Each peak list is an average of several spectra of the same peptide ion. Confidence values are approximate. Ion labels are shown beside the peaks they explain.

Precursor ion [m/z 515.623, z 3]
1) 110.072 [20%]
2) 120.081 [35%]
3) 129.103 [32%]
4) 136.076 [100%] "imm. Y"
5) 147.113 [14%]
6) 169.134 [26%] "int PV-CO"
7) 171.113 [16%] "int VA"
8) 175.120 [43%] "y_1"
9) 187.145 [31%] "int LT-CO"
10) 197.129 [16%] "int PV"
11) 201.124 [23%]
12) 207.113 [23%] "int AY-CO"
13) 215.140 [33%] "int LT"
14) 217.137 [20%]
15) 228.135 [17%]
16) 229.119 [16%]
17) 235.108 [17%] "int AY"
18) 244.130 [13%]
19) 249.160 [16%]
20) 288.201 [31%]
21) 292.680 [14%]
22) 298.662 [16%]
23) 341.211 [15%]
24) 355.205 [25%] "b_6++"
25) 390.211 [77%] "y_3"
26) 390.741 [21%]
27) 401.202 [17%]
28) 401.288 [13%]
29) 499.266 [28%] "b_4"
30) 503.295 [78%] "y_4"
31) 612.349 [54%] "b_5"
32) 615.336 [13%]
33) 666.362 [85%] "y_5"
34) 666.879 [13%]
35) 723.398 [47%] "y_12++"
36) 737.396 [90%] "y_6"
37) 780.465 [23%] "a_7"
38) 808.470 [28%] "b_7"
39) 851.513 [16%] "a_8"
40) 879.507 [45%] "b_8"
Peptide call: VNERIPVAYLTNR (confident)
Modifications: none
Calculated mass: 1543.8471 Da
Matched intensity: 72%
Cleavages seen: 9 of 12
Residues whose order the peaks leave open: N2-R4, T11-N12

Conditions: Taxon: Escherichia coli. The technique used to fragment the peptides was HCD.